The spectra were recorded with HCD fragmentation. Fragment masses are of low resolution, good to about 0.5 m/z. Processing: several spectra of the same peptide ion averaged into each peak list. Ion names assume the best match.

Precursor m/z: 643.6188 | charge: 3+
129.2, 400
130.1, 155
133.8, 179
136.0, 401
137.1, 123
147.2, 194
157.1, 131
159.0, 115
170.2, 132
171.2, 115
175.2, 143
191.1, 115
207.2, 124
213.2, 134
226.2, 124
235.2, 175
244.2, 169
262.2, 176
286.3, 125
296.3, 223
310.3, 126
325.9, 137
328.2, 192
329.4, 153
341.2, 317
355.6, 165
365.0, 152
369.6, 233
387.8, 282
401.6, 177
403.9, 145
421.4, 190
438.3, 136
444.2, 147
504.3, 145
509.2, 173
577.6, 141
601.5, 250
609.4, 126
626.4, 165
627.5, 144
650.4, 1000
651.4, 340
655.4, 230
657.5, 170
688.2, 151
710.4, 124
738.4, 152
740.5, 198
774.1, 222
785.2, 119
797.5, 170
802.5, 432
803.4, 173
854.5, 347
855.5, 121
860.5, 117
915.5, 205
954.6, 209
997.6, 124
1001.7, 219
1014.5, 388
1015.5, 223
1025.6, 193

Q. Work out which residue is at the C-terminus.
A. K = lysine.

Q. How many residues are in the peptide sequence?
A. It contains 16 residues.

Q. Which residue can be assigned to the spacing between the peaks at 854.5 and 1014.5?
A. The gap comes to 160.0. The residue that fits is cysteine (C) with carbamidomethylation, residue mass 160.0.

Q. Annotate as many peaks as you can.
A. 147.2 y1; 310.3 y2; 438.3 y3; 650.4 y5; 325.9 y5++; 797.5 y6; 854.5 y7; 1014.5 y8; 655.4 b6; 328.2 b6++; 802.5 b7; 915.5 b8; 129.2 y1-H2O; 997.6 y8-NH3; 191.1 a2; 136.0 immonium Y; 651.4 y5 13C; 803.4 b7 13C; 855.5 y7 13C; 1015.5 y8 13C

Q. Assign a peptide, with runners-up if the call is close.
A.
- M[Oxidation]ANAHNFIC[Carbamidomethyl]GFPDQYK	99%

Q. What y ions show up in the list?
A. y1, y2, y3, y5, y6, y7 and y8.

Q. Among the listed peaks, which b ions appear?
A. b6, b7 and b8.

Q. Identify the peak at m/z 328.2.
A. You are looking at b6++ at m/z 328.2, which corresponds to the first 6 residues (MANAHN), charge 2+.